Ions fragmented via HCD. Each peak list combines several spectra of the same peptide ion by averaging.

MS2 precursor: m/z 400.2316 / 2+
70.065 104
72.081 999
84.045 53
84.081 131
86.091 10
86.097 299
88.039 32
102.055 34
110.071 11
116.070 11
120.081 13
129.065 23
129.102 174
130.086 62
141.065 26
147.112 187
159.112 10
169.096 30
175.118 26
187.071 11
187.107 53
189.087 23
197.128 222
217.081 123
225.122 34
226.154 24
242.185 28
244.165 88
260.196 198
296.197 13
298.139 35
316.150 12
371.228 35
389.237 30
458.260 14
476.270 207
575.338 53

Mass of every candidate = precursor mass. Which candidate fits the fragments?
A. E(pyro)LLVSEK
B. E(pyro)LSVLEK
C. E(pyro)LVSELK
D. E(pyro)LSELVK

C

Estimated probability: 99%
Matched peaks:
- 147.112: y1
- 260.196: y2
- 389.237: y3
- 476.270: y4
- 575.338: y5
- 225.122: b2
- 129.102: y1-H2O
- 130.086: y1-NH3
- 242.185: y2-H2O
- 371.228: y3-H2O
- 458.260: y4-H2O
- 84.045: a1
- 197.128: a2
- 296.197: a3
- 159.112: internal VS-CO
- 169.096: internal VS-H2O
- 187.107: internal VS
- 189.087: internal SE-CO
- 217.081: internal SE
- 298.139: internal VSE-H2O
- 316.150: internal VSE
- 72.081: immonium V
- 84.081: immonium K-NH3
- 86.097: immonium L/I
- 102.055: immonium E